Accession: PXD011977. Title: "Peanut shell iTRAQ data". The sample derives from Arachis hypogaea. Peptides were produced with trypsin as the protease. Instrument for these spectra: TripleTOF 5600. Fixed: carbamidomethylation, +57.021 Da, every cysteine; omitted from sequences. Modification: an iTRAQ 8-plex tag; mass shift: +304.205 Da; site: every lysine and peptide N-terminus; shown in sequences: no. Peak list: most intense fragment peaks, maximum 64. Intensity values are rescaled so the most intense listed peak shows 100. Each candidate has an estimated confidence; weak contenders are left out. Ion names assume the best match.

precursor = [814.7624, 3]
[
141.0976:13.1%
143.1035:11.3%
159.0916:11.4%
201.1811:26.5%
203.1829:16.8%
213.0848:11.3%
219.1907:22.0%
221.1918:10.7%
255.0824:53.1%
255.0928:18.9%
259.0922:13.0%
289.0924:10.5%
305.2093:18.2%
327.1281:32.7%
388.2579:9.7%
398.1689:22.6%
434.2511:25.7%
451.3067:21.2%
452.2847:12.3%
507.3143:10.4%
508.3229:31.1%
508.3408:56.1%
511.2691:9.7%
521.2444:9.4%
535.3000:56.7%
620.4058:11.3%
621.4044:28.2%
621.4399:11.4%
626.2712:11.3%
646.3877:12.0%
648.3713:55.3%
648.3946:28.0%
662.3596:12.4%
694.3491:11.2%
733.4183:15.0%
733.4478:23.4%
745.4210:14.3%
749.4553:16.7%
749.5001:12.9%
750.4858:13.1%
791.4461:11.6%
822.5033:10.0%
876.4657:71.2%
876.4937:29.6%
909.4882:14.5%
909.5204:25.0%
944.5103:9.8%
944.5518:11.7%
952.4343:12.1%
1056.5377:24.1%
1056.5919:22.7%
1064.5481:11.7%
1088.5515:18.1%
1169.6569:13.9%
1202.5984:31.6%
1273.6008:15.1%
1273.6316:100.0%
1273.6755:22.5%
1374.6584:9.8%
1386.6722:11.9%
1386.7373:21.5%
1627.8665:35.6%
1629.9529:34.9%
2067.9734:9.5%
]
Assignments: 508.3408 y2+; 909.5204 y6+; 1056.5919 y7+; 1169.6569 y8+; 535.3000 b2+; 648.3946 b3+; 876.4937 b5+; 1088.5515 b7+; 1202.5984 b8+; 1273.6316 b9+; 1386.7373 b10+; 507.3143 a2+; 327.1281 internal PDN; 398.1689 internal PDNA
Sequence: TELPMPDNALFCGALGK (near certain, 99%)
Theoretical neutral mass: 2441.2908 Da
Mass error: -10.4 ppm
Matched intensity: 34%
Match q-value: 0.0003
From protein: Monocopper oxidase-like protein (Ahy_B01g053834, A0A445ASR0)
Position in protein: 544-560
Organism: Arachis hypogaea
Order taken from the database: T1-E2, P4-M5, P6-D7, C12-L15, G16-K17